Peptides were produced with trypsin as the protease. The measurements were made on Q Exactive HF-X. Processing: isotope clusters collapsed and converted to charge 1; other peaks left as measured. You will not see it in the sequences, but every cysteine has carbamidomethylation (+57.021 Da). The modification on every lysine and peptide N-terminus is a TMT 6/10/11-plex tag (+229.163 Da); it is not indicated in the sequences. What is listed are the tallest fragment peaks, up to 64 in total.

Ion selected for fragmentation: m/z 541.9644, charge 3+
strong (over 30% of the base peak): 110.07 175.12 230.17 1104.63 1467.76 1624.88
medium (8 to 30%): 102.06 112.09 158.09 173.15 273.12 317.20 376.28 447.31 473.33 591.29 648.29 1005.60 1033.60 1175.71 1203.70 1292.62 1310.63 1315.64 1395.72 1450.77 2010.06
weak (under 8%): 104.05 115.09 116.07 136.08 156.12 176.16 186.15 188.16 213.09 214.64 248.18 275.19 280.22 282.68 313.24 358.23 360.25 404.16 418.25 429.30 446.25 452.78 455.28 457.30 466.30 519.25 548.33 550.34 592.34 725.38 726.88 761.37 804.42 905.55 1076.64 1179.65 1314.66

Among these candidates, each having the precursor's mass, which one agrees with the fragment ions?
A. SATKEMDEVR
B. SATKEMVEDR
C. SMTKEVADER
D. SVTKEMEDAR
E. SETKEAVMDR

Option E. The b and y ions that match come to 3 for A, 3 for B, 3 for C, 3 for D and 8 for E.

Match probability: 99%
Fragment assignments:
cleaved tag 230.17
y1 175.12
b6 1104.63
b5 1033.60
b7 1203.70
y1-NH3 158.09
Imm-R-NH3 112.09
y5 591.29
a7 1175.71
b1 317.20
y2-NH3 273.12
a5 1005.60
Imm-E 102.06
a6 1076.64
b2 446.25
y3-NH3 404.16
b4++ 452.78
a2 418.25
Imm-M 104.05